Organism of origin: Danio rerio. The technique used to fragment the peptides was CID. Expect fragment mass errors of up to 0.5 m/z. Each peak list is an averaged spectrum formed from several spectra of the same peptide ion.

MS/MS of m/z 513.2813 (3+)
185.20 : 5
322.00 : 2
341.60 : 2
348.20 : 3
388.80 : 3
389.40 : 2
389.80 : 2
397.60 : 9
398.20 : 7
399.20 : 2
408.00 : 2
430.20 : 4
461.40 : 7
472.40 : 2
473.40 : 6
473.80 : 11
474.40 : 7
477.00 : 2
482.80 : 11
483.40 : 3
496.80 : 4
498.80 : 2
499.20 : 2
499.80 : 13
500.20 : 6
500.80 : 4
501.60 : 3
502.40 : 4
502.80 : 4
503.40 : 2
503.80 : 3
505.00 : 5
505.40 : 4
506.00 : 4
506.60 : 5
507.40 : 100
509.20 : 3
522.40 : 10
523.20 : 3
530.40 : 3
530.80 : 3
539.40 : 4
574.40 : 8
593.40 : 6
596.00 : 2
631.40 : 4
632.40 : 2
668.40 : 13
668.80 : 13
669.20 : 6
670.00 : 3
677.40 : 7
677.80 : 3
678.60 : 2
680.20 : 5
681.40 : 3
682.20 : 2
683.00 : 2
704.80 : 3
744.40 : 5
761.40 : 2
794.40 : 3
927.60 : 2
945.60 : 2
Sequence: IAYLLGLNSADM[+15.9949]LK
Estimated probability: 0.99
Monoisotopic mass: 1536.8222 Da; Matched intensity: 53%; Stretches of unproven order: I1-A2, N8-S9, D11-K14
Annotated peaks: y4 = 522.40, y5 = 593.40, y7 = 794.40, y7^2 = 397.60, y9^2 = 482.80, y10^2 = 539.40, y11^2 = 596.00, b2 = 185.20, b3 = 348.20, b4 = 461.40, b5 = 574.40, b6 = 631.40, b7 = 744.40, b9 = 945.60, y12-H2O^2 = 668.40, b10-H2O^2 = 499.80, precursor-H2O^3 = 507.40